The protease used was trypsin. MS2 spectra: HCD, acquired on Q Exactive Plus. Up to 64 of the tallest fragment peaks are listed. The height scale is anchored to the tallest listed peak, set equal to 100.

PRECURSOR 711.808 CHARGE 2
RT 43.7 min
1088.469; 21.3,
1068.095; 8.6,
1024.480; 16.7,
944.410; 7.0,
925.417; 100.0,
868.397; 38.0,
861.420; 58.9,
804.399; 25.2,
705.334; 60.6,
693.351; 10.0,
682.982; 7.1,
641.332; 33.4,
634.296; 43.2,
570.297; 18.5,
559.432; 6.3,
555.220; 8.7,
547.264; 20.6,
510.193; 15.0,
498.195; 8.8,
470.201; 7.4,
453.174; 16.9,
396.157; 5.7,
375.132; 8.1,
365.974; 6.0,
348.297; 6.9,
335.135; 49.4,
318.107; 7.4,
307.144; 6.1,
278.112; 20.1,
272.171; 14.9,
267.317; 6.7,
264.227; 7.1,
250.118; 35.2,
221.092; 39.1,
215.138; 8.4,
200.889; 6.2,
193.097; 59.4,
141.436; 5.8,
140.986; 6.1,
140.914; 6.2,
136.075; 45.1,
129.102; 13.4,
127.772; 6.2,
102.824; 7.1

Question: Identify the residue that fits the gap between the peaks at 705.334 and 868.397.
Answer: A residue mass of 163.063, that of tyrosine (Y), matches the observed gap of 163.063.

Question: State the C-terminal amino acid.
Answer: The residue is arginine (R).

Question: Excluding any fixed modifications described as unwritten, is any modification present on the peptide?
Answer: Yes, modified as follows: oxidation on M10.

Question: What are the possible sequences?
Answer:
1. GYNYGYASGM[+15.9949]APR (prob. 99%)

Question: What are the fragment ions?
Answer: y2 +PR = 272.171 | y5 +GM[+15.9949]A = 547.264 | y6 +S = 634.296 | y7 +A = 705.334 | y8 +Y = 868.397 | y9 +G = 925.417 | b2 +GY = 221.092 | b3 +N = 335.135 | b4 +Y = 498.195 | b5 +G = 555.220 | y6-CH4SO = 570.297 | y7-CH4SO = 641.332 | y8-CH4SO = 804.399 | y9-CH4SO = 861.420 | y10-CH4SO = 1024.480 | b3-NH3 = 318.107 | a2 = 193.097 | a4 = 470.201 | internal YN-CO = 250.118 | internal YN = 278.112 | imm. Y = 136.075

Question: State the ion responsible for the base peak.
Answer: The peak at m/z 925.417 comes from y9, that is, the last 9 residues (GYASGMAPR), charge 1+.

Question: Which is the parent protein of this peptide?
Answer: Subtilisin-like protease SBT2.5 (AXG93_4542s1220, A0A176W233), residues 277 to 289.

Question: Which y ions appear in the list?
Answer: y2, y5, y6, y7, y8 and y9.